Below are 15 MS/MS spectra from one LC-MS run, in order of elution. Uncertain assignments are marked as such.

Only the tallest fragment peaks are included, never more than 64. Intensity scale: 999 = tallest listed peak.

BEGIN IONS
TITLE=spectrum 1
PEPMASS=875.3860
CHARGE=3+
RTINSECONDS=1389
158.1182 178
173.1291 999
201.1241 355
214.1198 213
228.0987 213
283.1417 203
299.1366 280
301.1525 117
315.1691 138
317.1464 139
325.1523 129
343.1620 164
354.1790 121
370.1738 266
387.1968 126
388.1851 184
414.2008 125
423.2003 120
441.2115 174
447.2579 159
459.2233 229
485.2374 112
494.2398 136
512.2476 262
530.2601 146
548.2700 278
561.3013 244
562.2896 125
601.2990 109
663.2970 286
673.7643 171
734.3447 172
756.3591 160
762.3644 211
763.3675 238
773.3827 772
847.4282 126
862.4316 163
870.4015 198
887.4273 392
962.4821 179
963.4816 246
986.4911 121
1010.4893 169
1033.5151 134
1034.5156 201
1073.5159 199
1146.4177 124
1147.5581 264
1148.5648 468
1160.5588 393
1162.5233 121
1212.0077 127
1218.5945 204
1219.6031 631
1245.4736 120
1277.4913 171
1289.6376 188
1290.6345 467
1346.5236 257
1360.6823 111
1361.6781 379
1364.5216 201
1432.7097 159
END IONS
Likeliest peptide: TVNYDSHDETDSVSSVNPDNGKDK at M+1, 0.90
Matched intensity: 42%
Measured neutral mass: 2623.136 Da (M+1 peak)
Matched peaks: 447.2579 [y4] | 561.3013 [y5] | 773.3827 [y7] | 387.1968 [y7²⁺] | 887.4273 [y8] | 986.4911 [y9] | 1073.5159 [y10] | 1160.5588 [y11] | 1212.0077 [y22²⁺] | 201.1241 [b2] | 315.1691 [b3] | 1277.4913 [b11] | 1364.5216 [b12] | 756.3591 [y7-NH3] | 870.4015 [y8-NH3] | 485.2374 [y9-NH3²⁺] | 1346.5236 [b12-H2O] | 673.7643 [b12-H2O²⁺] | 173.1291 [a2] | 283.1417 [int SVN-H2O] | 301.1525 [int SVN] | 388.1851 [int SSVN] | 512.2476 [int PDNGK]

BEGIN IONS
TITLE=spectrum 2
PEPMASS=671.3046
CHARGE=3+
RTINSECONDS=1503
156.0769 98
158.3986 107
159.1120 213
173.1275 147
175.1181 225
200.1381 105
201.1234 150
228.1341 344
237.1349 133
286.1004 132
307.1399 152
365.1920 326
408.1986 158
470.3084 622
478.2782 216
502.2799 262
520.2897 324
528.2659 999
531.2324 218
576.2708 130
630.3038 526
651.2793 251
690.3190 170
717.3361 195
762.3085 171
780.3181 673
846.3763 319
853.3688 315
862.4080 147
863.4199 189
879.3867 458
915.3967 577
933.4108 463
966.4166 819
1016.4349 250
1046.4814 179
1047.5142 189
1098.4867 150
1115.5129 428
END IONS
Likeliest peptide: [Carbamyl]-RAEMVSESISVEDQTC[Carbamidomethyl]K, 0.60
Measured neutral mass: 2010.892 Da
Matched peaks: 307.1399 [y2] | 408.1986 [y3] | 651.2793 [y5] | 780.3181 [y6] | 879.3867 [y7] | 966.4166 [y8] | 531.2324 [b4] | 630.3038 [b5] | 717.3361 [b6] | 846.3763 [b7] | 933.4108 [b8] | 1046.4814 [b9] | 762.3085 [y6-H2O] | 915.3967 [b8-H2O] | 1115.5129 [b10-H2O] | 173.1275 [int SI-CO] | 201.1234 [int SI]

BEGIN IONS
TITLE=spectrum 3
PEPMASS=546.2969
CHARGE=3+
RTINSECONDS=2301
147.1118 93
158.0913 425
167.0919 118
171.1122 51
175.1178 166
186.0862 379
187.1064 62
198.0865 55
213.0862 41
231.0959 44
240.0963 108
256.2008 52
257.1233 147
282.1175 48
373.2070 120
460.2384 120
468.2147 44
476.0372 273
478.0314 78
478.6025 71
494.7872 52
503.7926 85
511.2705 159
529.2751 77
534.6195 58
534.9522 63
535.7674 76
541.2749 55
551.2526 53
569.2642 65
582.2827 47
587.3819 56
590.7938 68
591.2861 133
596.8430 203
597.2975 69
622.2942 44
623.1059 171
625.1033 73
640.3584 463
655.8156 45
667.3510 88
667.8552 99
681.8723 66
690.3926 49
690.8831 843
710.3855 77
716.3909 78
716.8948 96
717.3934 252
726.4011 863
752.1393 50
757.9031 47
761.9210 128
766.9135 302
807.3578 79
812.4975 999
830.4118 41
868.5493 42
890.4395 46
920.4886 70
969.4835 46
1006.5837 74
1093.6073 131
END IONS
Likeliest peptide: NAATSVSH[Carbamidomethyl]PQLSVLR, 0.90
Matched intensity: 60%
Measured neutral mass: 1635.869 Da
Matched peaks: 175.1178 [y1] | 587.3819 [y5] | 812.4975 [y7] | 1006.5837 [y8] | 503.7926 [y8²⁺] | 1093.6073 [y9] | 596.8430 [y10²⁺] | 640.3584 [y11²⁺] | 690.8831 [y12²⁺] | 726.4011 [y13²⁺] | 761.9210 [y14²⁺] | 186.0862 [b2] | 257.1233 [b3] | 494.7872 [y8-H2O²⁺] | 681.8723 [y12-H2O²⁺] | 717.3934 [y13-H2O²⁺] | 240.0963 [b3-NH3] | 158.0913 [a2] | 187.1064 [int SV] | 282.1175 [int SH[Carbamidomethyl]]

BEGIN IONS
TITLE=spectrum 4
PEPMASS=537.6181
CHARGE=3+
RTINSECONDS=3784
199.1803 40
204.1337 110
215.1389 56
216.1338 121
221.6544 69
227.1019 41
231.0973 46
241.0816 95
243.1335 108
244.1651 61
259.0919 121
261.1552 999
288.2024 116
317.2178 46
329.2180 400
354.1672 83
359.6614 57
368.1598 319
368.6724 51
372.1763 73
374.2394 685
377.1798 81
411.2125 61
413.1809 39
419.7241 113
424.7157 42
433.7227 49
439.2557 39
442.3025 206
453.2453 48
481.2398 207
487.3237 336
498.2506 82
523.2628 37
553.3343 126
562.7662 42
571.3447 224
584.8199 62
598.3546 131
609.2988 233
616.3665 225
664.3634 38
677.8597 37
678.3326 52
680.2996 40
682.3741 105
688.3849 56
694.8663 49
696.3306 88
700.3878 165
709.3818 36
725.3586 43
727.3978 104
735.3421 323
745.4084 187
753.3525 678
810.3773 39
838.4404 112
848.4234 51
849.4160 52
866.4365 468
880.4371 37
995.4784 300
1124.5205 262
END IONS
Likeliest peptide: TEHIQSGLEELIKN, 0.99
Matched intensity: 71%
Measured neutral mass: 1609.832 Da
Matched peaks: 261.1552 [y2] | 374.2394 [y3] | 487.3237 [y4] | 244.1651 [y4²⁺] | 616.3665 [y5] | 745.4084 [y6] | 231.0973 [b2] | 368.1598 [b3] | 481.2398 [b4] | 609.2988 [b5] | 696.3306 [b6] | 753.3525 [b7] | 377.1798 [b7²⁺] | 866.4365 [b8] | 433.7227 [b8²⁺] | 995.4784 [b9] | 1124.5205 [b10] | 562.7662 [b10²⁺] | 598.3546 [y5-H2O] | 727.3978 [y6-H2O] | 735.3421 [b7-H2O] | 848.4234 [b8-H2O] | 849.4160 [b8-NH3] | 424.7157 [b8-H2O²⁺] | 453.2453 [a4] | 725.3586 [a7] | 838.4404 [a8] | 215.1389 [int LE-CO] | 241.0816 [int EE-H2O] | 243.1335 [int LE] | 259.0919 [int EE] | 354.1672 [int LEE-H2O] | 372.1763 [int LEE]

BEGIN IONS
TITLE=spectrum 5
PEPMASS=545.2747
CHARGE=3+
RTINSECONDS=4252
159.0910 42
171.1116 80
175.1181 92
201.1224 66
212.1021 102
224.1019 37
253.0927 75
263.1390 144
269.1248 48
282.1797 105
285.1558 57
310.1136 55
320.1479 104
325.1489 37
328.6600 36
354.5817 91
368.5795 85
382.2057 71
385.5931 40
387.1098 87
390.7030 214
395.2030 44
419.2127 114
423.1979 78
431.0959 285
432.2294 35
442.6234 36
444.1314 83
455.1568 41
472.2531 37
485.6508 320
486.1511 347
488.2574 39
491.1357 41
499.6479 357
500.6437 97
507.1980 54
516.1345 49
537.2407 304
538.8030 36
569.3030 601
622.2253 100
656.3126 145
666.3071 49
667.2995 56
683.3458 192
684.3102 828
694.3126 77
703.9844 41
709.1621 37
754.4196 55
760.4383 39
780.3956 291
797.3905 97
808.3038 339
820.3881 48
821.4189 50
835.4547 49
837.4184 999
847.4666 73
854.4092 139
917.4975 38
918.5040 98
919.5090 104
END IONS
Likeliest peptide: DHGINFIGPNPD[Dehydrated]SIR, 0.60 / DHGINFIGPNPDS[Dehydrated]IR, 0.25
Positional isomers that this scan does not fully resolve.
Measured neutral mass: 1632.802 Da
Matched peaks for the leading candidate: 175.1181 [y1] | 472.2531 [y4] | 569.3030 [y5] | 285.1558 [y5²⁺] | 683.3458 [y6] | 780.3956 [y7] | 390.7030 [y7²⁺] | 837.4184 [y8] | 419.2127 [y8²⁺] | 253.0927 [b2] | 310.1136 [b3] | 423.1979 [b4] | 212.1021 [b4²⁺] | 537.2407 [b5] | 269.1248 [b5²⁺] | 684.3102 [b6] | 797.3905 [b7] | 854.4092 [b8] | 820.3881 [y8-NH3] | 395.2030 [a4] | 656.3126 [a6] | 171.1116 [int GI] | 201.1224 [int SI] | 382.2057 [int IGPN]

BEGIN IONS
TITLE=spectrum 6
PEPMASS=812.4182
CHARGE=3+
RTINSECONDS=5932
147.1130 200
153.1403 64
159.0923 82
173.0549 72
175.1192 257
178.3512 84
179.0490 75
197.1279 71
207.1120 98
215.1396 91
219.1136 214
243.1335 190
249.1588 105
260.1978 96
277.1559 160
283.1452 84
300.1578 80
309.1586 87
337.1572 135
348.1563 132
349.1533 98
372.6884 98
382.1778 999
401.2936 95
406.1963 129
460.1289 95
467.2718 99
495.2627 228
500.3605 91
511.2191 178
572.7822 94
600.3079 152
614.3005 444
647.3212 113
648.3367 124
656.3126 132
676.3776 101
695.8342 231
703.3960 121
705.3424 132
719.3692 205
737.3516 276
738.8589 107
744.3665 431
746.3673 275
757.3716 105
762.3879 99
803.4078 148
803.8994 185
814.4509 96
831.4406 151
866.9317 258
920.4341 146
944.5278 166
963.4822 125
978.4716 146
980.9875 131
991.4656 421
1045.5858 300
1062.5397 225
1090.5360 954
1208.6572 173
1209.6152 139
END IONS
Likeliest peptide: AYNIH[Carbamidomethyl]TYAVHYTLQLDNTIK, 0.70
Measured neutral mass: 2434.233 Da
Matched peaks: 147.1130 [y1] | 260.1978 [y2] | 703.3960 [y6] | 944.5278 [y8] | 1045.5858 [y9] | 1208.6572 [y10] | 349.1533 [b3] | 656.3126 [b5] | 757.3716 [b6] | 920.4341 [b7] | 991.4656 [b8] | 1090.5360 [b9] | 614.3005 [b10²⁺] | 695.8342 [b11²⁺] | 746.3673 [b12²⁺] | 866.9317 [b14²⁺] | 980.9875 [b16²⁺] | 737.3516 [b12-H2O²⁺] | 207.1120 [a2] | 1062.5397 [a9] | 197.1279 [int TL-H2O] | 215.1396 [int TL]

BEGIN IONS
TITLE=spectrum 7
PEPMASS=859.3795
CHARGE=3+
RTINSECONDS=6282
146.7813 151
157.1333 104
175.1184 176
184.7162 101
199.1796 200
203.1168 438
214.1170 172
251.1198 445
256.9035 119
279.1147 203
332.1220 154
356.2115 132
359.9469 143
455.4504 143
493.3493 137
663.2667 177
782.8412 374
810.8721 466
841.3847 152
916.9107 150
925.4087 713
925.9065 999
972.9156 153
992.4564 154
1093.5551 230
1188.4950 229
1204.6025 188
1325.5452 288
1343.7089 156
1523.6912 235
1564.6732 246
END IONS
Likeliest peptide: FMFDSVPSTPAAHDDFSNNSFSR, 0.90
Matched intensity: 48%
Measured neutral mass: 2575.117 Da
Matched peaks: 175.1184 [y1] | 1188.4950 [y10] | 1325.5452 [y11] | 1564.6732 [y14] | 782.8412 [y14²⁺] | 925.4087 [y17²⁺] | 279.1147 [b2] | 251.1198 [a2] | 925.9065 [y17²⁺ iso1]

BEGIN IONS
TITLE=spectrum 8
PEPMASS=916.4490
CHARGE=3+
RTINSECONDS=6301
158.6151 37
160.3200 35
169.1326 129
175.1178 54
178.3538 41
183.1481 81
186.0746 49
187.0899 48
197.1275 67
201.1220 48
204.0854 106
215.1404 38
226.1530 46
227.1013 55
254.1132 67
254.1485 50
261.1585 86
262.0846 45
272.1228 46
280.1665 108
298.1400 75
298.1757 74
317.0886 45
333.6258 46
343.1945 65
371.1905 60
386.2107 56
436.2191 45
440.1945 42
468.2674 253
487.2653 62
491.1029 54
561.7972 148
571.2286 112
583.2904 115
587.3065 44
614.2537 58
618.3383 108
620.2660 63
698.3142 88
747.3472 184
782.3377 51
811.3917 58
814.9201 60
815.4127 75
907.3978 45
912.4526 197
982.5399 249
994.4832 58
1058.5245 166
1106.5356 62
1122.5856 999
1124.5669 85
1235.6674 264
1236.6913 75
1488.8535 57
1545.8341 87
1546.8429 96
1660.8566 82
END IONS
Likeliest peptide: SSPVTC[Carbamidomethyl]PEASADGPGVLPITIDDH[Carbamidomethyl]VR, 0.70
Measured neutral mass: 2746.325 Da
Matched peaks: 175.1178 [y1] | 468.2674 [y3] | 583.2904 [y4] | 698.3142 [y5] | 811.3917 [y6] | 912.4526 [y7] | 1122.5856 [y9] | 561.7972 [y9²⁺] | 1235.6674 [y10] | 618.3383 [y10²⁺] | 1545.8341 [y14] | 1660.8566 [y15] | 1058.5245 [y20²⁺] | 272.1228 [b3] | 371.1905 [b4] | 254.1132 [b3-H2O] | 614.2537 [b6-H2O] | 343.1945 [a4] | 169.1326 [int PV-CO] | 197.1275 [int PV] | 201.1220 [int VT] | 227.1013 [int PE] | 254.1485 [int PGV] | 262.0846 [int TC[Carbamidomethyl]] | 280.1665 [int PVT-H2O] | 298.1400 [int PEA] | 298.1757 [int PVT] | 571.2286 [int PEASAD] | 1546.8429 [y14 iso1]

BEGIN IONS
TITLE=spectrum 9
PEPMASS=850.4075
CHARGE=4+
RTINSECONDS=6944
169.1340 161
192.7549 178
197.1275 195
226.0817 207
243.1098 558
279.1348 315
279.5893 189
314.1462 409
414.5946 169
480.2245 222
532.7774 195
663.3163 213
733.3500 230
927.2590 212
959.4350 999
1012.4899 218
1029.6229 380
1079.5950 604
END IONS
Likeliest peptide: NQAPVLDAPFANHLGNGYSASSNLPEAAADEEK at M+1, 0.55
Measured neutral mass: 3397.601 Da (M+1 peak)
Matched peaks: 733.3500 [y7] | 959.4350 [y9] | 480.2245 [y9²⁺] | 243.1098 [b2] | 314.1462 [b3] | 226.0817 [b2-NH3] | 169.1340 [int PV-CO] | 197.1275 [int PV]

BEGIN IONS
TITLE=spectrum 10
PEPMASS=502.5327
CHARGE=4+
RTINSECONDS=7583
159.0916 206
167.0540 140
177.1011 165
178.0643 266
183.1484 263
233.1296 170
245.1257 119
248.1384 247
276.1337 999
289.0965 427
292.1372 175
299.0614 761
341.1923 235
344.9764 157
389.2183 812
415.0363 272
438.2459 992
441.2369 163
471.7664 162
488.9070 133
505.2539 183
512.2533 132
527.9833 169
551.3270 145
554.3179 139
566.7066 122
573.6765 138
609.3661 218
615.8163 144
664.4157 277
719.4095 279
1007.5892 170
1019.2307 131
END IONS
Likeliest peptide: C[Carbamidomethyl]QPYKIPLTELLLPH[Carbamidomethyl]K, 0.75
Measured neutral mass: 2006.102 Da
Matched peaks: 341.1923 [y2] | 438.2459 [y3] | 551.3270 [y4] | 664.4157 [y5] | 1007.5892 [y8] | 609.3661 [y10²⁺] | 573.6765 [y14³⁺] | 289.0965 [b2] | 615.8163 [b10²⁺] | 389.2183 [int PYK] | 441.2369 [int PLTE] | 554.3179 [int PLTEL]

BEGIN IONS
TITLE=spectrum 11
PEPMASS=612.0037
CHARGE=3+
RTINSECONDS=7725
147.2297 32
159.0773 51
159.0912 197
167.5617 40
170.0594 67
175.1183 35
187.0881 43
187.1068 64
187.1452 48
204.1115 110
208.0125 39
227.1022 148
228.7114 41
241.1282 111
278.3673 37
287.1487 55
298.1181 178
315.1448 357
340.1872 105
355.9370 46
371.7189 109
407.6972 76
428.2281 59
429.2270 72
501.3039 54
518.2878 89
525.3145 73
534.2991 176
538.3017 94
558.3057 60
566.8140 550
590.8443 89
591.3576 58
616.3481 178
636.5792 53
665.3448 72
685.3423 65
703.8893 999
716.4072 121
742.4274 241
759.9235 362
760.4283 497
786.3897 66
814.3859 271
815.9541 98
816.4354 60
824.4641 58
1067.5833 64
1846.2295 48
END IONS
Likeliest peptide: WQIPEIPLN[Deamidated]GSPGRLR, 0.98
Matched intensity: 55%
Measured neutral mass: 1832.989 Da
Matched peaks: 175.1183 [y1] | 742.4274 [y7] | 371.7189 [y7²⁺] | 429.2270 [y8²⁺] | 1067.5833 [y10] | 534.2991 [y10²⁺] | 590.8443 [y11²⁺] | 703.8893 [y13²⁺] | 760.4283 [y14²⁺] | 824.4641 [y15²⁺] | 315.1448 [b2] | 428.2281 [b3] | 815.9541 [y15-NH3²⁺] | 298.1181 [b2-NH3] | 287.1487 [a2] | 227.1022 [int PE] | 340.1872 [int IPE] | 665.3448 [int PEIPLN[Deamidated]] | 159.0912 [imm W]

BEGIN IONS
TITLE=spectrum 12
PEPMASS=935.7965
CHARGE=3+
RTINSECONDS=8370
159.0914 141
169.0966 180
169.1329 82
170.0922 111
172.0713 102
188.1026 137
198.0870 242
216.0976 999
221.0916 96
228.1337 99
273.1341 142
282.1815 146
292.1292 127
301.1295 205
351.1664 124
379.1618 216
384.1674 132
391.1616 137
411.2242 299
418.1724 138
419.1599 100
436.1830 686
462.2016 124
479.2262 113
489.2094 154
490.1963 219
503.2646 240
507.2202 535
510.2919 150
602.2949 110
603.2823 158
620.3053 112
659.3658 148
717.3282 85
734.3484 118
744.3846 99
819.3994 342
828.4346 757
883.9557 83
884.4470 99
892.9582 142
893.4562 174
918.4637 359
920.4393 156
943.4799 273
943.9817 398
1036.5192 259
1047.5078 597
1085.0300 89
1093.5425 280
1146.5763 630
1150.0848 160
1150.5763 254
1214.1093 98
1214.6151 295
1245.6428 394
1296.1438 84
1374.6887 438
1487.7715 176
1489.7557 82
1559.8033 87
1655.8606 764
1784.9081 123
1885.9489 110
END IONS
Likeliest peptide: GTGYGALNWTEPALEVVEVC[Carbamidomethyl]RPC[Carbamidomethyl]VK, 0.99
Matched intensity: 85%
Measured neutral mass: 2804.368 Da
Matched peaks: 503.2646 [y4] | 659.3658 [y5] | 819.3994 [y6] | 918.4637 [y7] | 1047.5078 [y8] | 1146.5763 [y9] | 1245.6428 [y10] | 1374.6887 [y11] | 1487.7715 [y12] | 744.3846 [y12²⁺] | 1655.8606 [y14] | 828.4346 [y14²⁺] | 1784.9081 [y15] | 892.9582 [y15²⁺] | 1885.9489 [y16] | 943.4799 [y16²⁺] | 1036.5192 [y17²⁺] | 1093.5425 [y18²⁺] | 1150.0848 [y19²⁺] | 1214.1093 [y21²⁺] | 216.0976 [b3] | 379.1618 [b4] | 436.1830 [b5] | 507.2202 [b6] | 620.3053 [b7] | 734.3484 [b8] | 883.9557 [y15-H2O²⁺] | 884.4470 [y15-NH3²⁺] | 1085.0300 [y18-NH3²⁺] | 198.0870 [b3-H2O] | 418.1724 [b5-H2O] | 489.2094 [b6-H2O] | 602.2949 [b7-H2O] | 188.1026 [a3] | 351.1664 [a4] | 479.2262 [a6] | 169.0966 [int PA] | 221.0916 [int GY] | 228.1337 [int LN] | 273.1341 [int NW-CO] | 282.1815 [int PAL] | 292.1292 [int YGA] | 301.1295 [int NW] | 411.2242 [int EPAL] | 510.2919 [int PALEV] | 159.0914 [imm W] | 893.4562 [y15²⁺ iso1] | 943.9817 [y16²⁺ iso1]

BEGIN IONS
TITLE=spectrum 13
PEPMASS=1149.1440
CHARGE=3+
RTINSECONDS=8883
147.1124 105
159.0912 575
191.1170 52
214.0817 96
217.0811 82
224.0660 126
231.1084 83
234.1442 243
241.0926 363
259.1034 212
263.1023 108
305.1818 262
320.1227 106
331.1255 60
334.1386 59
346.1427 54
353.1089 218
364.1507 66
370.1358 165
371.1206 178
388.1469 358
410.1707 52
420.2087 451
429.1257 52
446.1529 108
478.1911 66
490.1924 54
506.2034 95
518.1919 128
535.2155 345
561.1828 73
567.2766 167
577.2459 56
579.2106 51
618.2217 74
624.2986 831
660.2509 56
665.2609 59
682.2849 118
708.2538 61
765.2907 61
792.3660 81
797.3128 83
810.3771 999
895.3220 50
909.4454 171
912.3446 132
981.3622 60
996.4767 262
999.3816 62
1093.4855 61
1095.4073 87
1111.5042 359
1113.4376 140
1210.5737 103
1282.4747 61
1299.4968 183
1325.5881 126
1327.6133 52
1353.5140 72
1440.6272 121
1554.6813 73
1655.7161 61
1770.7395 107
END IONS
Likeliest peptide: [Carbamidomethyl]-NSEFFDDSNWASAFDTNDDVDSVWGFDASK, 0.70
Measured neutral mass: 3444.410 Da
Matched peaks: 147.1124 [y1] | 234.1442 [y2] | 305.1818 [y3] | 420.2087 [y4] | 567.2766 [y5] | 624.2986 [y6] | 810.3771 [y7] | 909.4454 [y8] | 996.4767 [y9] | 1111.5042 [y10] | 1210.5737 [y11] | 1325.5881 [y12] | 1440.6272 [y13] | 1554.6813 [y14] | 1655.7161 [y15] | 1770.7395 [y16] | 259.1034 [b2] | 388.1469 [b3] | 535.2155 [b4] | 682.2849 [b5] | 797.3128 [b6] | 912.3446 [b7] | 1299.4968 [b10] | 792.3660 [y7-H2O] | 1093.4855 [y10-H2O] | 241.0926 [b2-H2O] | 370.1358 [b3-H2O] | 371.1206 [b3-NH3] | 518.1919 [b4-NH3] | 665.2609 [b5-NH3] | 981.3622 [b8-H2O] | 1095.4073 [b9-H2O] | 1282.4747 [b10-NH3] | 1353.5140 [b11-NH3] | 231.1084 [a2] | 217.0811 [int SE] | 263.1023 [int FD] | 320.1227 [int GFD] | 331.1255 [int DTN] | 334.1386 [int AFD] | 364.1507 [int SEF] | 410.1707 [int FFD] | 446.1529 [int DTND] | 478.1911 [int FDTN] | 506.2034 [int WGFD] | 159.0912 [imm W]

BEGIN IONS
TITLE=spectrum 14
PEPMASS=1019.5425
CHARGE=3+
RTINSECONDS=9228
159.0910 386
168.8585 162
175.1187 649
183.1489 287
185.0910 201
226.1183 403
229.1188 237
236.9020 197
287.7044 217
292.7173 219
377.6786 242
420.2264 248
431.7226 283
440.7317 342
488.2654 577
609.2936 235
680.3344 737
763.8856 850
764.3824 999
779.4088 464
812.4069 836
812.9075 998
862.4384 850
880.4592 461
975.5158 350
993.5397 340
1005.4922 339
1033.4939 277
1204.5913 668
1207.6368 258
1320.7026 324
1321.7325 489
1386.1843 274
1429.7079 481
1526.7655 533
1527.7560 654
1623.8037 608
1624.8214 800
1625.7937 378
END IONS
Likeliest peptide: [Carbamidomethyl]-HTALEAVTIVLDLPPPQPGSMAGLTSIDR, 0.40
Measured neutral mass: 3055.606 Da
Matched peaks: 175.1187 [y1] | 1204.5913 [y12] | 1429.7079 [y14] | 1526.7655 [y15] | 763.8856 [y15²⁺] | 1623.8037 [y16] | 812.4069 [y16²⁺] | 609.2936 [b5] | 680.3344 [b6] | 779.4088 [b7] | 880.4592 [b8] | 440.7317 [b8²⁺] | 993.5397 [b9] | 1320.7026 [b12] | 1033.4939 [y10-NH3] | 862.4384 [b8-H2O] | 431.7226 [b8-H2O²⁺] | 975.5158 [b9-H2O] | 488.2654 [b9-H2O²⁺] | 226.1183 [int PQ] | 229.1188 [int LD] | 420.2264 [int PPPQ] | 764.3824 [y15²⁺ iso1] | 812.9075 [y16²⁺ iso1] | 1527.7560 [y15 iso1]

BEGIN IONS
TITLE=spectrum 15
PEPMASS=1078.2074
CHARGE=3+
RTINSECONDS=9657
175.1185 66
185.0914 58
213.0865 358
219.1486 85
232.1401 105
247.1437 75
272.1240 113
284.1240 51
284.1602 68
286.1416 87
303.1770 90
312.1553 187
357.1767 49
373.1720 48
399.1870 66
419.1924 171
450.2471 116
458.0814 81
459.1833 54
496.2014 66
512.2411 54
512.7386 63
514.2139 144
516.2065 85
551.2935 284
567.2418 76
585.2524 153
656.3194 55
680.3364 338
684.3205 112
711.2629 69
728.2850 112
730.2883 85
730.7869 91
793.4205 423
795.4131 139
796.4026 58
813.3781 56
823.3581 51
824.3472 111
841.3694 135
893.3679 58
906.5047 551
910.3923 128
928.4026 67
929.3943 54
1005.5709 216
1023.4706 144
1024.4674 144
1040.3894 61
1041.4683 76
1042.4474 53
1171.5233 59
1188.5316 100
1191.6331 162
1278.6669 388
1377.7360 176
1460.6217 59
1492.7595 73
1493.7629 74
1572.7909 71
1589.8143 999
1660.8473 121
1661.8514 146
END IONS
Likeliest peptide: ASE[Carbamidomethyl]NGPDLSIFVGDLAPDVSDAVLLETFAGR, 0.40 / [Carbamidomethyl]-ASENGPDLSIFVGDLAPDVSDAVLLETFAGR, 0.20
Positional isomers that this scan does not fully resolve.
Measured neutral mass: 3231.600 Da
Matched peaks for the leading candidate: 175.1185 [y1] | 232.1401 [y2] | 303.1770 [y3] | 450.2471 [y4] | 551.2935 [y5] | 680.3364 [y6] | 793.4205 [y7] | 906.5047 [y8] | 1005.5709 [y9] | 1191.6331 [y11] | 1278.6669 [y12] | 1377.7360 [y13] | 1492.7595 [y14] | 1589.8143 [y15] | 795.4131 [y15²⁺] | 1660.8473 [y16] | 459.1833 [b4] | 516.2065 [b5] | 728.2850 [b7] | 841.3694 [b8] | 928.4026 [b9] | 1572.7909 [y15-NH3] | 711.2629 [b7-NH3] | 823.3581 [b8-H2O] | 824.3472 [b8-NH3] | 910.3923 [b9-H2O] | 1023.4706 [b10-H2O] | 1024.4674 [b10-NH3] | 1171.5233 [b11-NH3] | 813.3781 [a8] | 185.0914 [int PD-CO] | 213.0865 [int PD] | 219.1486 [int FV-CO] | 247.1437 [int FV] | 272.1240 [int VGD] | 284.1240 [int APD] | 286.1416 [int GDL] | 312.1553 [int PDV] | 357.1767 [int GDLA] | 373.1720 [int VSDA] | 399.1870 [int PDVS] | 419.1924 [int FVGD] | 514.2139 [int PDVSD] | 585.2524 [int PDVSDA] | 1493.7629 [y14 iso1] | 1661.8514 [y16 iso1]

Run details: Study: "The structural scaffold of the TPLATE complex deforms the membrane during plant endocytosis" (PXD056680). The biological material was derived from Arabidopsis thaliana. Purified TPLATE complex crosslinked with DSSO in solution, reduced, alkylated, Trypsin/LysC digested; nanoLC on 50 cm μPAC C18 column, Orbitrap Fusion Lumos data-dependent acquisition with stepped HCD. The digest was prepared with trypsin.